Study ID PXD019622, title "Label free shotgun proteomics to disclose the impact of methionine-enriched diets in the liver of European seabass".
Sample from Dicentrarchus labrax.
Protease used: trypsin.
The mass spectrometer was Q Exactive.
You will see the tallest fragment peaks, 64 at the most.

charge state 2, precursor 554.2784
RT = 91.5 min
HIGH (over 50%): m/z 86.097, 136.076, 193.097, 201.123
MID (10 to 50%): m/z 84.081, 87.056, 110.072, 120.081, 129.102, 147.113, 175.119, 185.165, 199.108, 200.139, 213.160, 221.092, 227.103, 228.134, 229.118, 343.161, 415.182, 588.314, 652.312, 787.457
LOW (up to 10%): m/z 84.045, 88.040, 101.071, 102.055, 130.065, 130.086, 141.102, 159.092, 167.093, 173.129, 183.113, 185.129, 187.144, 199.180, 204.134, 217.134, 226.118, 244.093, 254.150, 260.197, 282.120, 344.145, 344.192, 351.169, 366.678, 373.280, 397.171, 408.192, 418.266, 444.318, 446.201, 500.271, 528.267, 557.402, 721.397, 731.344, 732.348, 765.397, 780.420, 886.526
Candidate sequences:
  DLNLPFGGM(ox)K [very high, 99%]
Calculated mass: 1106.5430 Da
Matched intensity: 45%
Bond coverage: 6 of 9
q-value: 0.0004
Measured neutral mass: 1106.542 Da
Order not shown by the fragments: D1-L2, P5-F6, G8-M9
Matched peaks: 86.097 [immonium L/I]; 201.123 [a2]; 120.081 [immonium F]; 652.312 [y6]; 588.314 [y6-CH4SO]; 229.118 [b2]; 343.161 [b3]; 129.102 [y1-H2O]; 87.056 [immonium N]; 147.113 [y1]; 84.081 [immonium K-NH3]; 130.086 [y1-NH3]; 408.192 [y4]; 88.040 [a1]; 344.192 [y4-CH4SO]; 765.397 [y7]; 351.169 [y3]